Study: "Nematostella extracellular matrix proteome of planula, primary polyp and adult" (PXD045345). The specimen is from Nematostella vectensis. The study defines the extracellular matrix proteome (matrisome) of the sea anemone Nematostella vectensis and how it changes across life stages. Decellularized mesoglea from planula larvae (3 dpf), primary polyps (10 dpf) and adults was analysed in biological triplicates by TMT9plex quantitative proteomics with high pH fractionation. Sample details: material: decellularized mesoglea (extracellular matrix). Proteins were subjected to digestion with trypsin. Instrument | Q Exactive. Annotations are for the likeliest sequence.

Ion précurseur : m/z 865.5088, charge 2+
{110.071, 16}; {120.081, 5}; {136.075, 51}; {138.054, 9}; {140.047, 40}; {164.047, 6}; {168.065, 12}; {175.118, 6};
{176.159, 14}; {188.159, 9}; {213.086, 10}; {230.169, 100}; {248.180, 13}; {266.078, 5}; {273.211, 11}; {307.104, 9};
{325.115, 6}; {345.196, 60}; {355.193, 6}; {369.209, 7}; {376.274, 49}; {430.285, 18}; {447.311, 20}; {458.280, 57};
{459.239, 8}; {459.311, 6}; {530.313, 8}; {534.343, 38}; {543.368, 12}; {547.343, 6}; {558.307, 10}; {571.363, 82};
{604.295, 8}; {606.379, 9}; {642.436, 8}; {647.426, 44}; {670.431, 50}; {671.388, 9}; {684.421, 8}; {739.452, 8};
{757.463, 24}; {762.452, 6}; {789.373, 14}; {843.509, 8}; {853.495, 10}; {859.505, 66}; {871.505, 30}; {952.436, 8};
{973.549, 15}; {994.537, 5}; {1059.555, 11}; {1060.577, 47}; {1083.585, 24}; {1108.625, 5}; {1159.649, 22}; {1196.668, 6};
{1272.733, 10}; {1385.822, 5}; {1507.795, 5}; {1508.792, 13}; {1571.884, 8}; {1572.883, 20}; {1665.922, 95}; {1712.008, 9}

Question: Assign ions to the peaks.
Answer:
mz,ion
376.274,y1
447.311,y2
534.343,y3
647.426,y4
762.452,y5
859.505,y6
973.549,y7
1060.577,y8
1159.649,y9
1272.733,y10
1385.822,y11
345.196,b1
458.280,b2
571.363,b3
670.431,b4
757.463,b5
871.505,b6
1083.585,b8
1196.668,b9
739.452,b5-18
853.495,b6-18
430.285,a2
543.368,a3
642.436,a4
843.509,a6
213.086,int. PD
230.169,whole tag

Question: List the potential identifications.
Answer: [TMT6plex]-DLLVSNPDISAK[TMT6plex] - very strong

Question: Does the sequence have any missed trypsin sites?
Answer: No.

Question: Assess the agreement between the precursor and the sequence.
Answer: Referenced to the computed m/z of 865.5086, the error is +0.2 ppm.

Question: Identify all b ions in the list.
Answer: b1, b2, b3, b4, b5, b6, b8 and b9.